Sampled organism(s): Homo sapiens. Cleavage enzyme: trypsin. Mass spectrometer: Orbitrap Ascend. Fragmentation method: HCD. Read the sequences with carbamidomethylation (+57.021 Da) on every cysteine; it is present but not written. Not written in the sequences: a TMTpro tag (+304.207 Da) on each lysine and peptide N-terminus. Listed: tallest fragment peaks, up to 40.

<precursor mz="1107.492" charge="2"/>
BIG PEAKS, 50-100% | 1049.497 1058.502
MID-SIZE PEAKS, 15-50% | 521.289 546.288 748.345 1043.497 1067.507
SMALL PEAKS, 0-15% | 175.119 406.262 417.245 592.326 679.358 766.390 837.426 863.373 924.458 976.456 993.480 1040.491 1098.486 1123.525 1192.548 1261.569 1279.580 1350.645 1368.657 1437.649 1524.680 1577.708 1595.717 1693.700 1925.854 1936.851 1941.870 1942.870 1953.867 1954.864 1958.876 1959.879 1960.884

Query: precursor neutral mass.
The expression (m/z − 1.00728) × 2 evaluates to 2212.969 Da.

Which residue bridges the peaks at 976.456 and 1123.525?
Observed 147.069, residue mass 147.068, matched to phenylalanine (F).

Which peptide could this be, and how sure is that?
* TDASSASS(ph)FLDSDELER | 0.98

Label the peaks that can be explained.
y1	175.119
b1	406.262
y3	417.245
b2	521.289
y4	546.288
b3	592.326
b4	679.358
y6	748.345
b5	766.390
b6	837.426
y7	863.373
b7	924.458
y8	976.456
b8-H3PO4	993.480
precursor-H3PO4^2+	1058.502
precursor-H2O^2+	1098.486
y9	1123.525
y10-H3PO4	1192.548
y11-H3PO4	1279.580
b11-H3PO4	1368.657
y13-H3PO4	1437.649
y14-H3PO4	1524.680
y15-H3PO4	1595.717
y15	1693.700
b16-H3PO4	1941.870
b16-H3PO4 M+1	1942.870

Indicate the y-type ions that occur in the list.
y1, y3, y4, y6, y7, y8, y9 and y15.

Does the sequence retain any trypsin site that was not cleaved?
None.

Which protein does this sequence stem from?
RNA-binding protein 39 (RBM39, Q14498), residues 330 to 346.

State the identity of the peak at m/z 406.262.
The peak at m/z 406.262 is assigned to b1, which represents the first residue (T), charge 1+.